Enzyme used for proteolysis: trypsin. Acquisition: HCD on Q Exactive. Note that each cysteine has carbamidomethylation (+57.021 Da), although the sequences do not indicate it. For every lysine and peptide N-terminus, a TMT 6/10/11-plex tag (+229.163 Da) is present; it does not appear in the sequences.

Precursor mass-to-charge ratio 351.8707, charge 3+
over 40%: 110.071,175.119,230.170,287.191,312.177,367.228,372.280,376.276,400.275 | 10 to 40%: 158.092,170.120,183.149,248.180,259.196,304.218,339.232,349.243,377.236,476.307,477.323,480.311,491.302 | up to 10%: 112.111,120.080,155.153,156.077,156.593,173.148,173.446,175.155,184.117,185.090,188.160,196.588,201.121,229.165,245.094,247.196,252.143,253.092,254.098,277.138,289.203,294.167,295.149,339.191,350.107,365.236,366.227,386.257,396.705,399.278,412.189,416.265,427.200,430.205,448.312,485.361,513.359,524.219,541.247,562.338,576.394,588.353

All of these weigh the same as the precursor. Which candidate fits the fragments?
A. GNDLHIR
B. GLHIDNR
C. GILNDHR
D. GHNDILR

Option C. b and y ions matched: 2 for A, 3 for B, 8 for C and 2 for D.

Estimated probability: 0.99
Identified fragments: 175.119 = y_1 | 312.177 = y_2 | 156.593 = y_2++ | 427.200 = y_3 | 541.247 = y_4 | 287.191 = b_1 | 400.275 = b_2 | 513.359 = b_3 | 158.092 = y_1-NH3 | 294.167 = y_2-H2O | 295.149 = y_2-NH3 | 524.219 = y_4-NH3 | 259.196 = a_1 | 372.280 = a_2 | 485.361 = a_3 | 253.092 = int(DH) | 110.071 = imm H | 230.170 = intact tag